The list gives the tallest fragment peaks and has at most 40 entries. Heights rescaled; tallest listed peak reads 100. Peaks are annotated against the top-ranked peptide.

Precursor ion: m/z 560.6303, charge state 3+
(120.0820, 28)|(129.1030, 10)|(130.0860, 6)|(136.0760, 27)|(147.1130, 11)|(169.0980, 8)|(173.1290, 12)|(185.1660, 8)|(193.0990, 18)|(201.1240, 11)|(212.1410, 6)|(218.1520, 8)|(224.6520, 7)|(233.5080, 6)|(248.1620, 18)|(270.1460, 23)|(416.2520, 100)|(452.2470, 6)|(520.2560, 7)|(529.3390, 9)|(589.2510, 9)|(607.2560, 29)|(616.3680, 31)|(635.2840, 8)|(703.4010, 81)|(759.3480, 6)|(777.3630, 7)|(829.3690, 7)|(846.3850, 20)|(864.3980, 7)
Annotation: 147.1130 [y1 +K] | 248.1620 [y2 +T] | 416.2520 [y4 +PA] | 529.3390 [y5 +L] | 616.3680 [y6 +S] | 703.4010 [y7 +S] | 607.2560 [b6] | 777.3630 [b8 +LG] | 864.3980 [b9 +S] | 129.1030 [y1-H2O] | 130.0860 [y1-NH3] | 589.2510 [b6-H2O] | 759.3480 [b8-H2O] | 846.3850 [b9-H2O] | 169.0980 [int PA] | 173.1290 [int SL-CO] | 201.1240 [int SL] | 270.1460 [int PAT] | 120.0820 [imm F]
First choice: TPM(+15.99)GGFLGSLSSLPATK
Estimated confidence: very high, 99%
PTMs: oxidation on M3; Formula: C74H122N18O24S; Calculated mass: 1678.8600 Da; Precursor mass error: +5.4 ppm; Intensity explained: 80%; Cleavages seen: 9 of 16; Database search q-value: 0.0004; Stretches of unproven order: T1-F6, L7-G8, P14-A15

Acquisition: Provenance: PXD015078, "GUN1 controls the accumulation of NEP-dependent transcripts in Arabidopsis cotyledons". The specimen is from Arabidopsis thaliana. The protease here was trypsin. Analysis was carried out on Q Exactive.